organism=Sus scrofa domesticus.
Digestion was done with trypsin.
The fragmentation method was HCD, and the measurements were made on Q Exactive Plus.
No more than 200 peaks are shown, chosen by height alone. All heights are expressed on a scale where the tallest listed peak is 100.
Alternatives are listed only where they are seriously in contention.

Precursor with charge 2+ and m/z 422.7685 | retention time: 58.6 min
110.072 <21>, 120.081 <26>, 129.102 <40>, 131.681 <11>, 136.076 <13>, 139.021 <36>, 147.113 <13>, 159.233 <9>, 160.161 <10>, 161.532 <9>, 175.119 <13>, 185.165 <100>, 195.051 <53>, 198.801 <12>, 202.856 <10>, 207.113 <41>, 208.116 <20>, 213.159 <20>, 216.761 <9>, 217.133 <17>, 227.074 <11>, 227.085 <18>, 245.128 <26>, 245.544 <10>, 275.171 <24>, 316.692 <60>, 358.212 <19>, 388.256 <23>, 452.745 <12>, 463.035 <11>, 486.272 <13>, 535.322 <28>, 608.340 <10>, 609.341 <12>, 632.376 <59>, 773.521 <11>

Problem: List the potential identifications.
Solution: LVPFIQK
Confidence: 0.90
Other contenders: LVPFLQK, 0.05

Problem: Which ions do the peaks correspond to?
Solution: 147.11 [y1 +K], 275.17 [y2 +Q], 388.26 [y3 +I], 535.32 [y4 +F], 632.38 [y5 +P], 316.69 [y5++], 213.16 [b2 +LV], 129.10 [y1-H2O], 185.17 [a2], 217.13 [internal PF-CO], 245.13 [internal PF], 358.21 [internal PFI], 486.27 [internal PFIQ], 120.08 [F immonium]

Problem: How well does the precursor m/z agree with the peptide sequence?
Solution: Using the theoretical m/z of 422.7682, one obtains an error of +0.7 ppm.

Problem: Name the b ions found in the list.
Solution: b2.

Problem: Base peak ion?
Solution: That peak, m/z 185.165, is a2: the first 2 residues (LV), charge 1+, minus CO.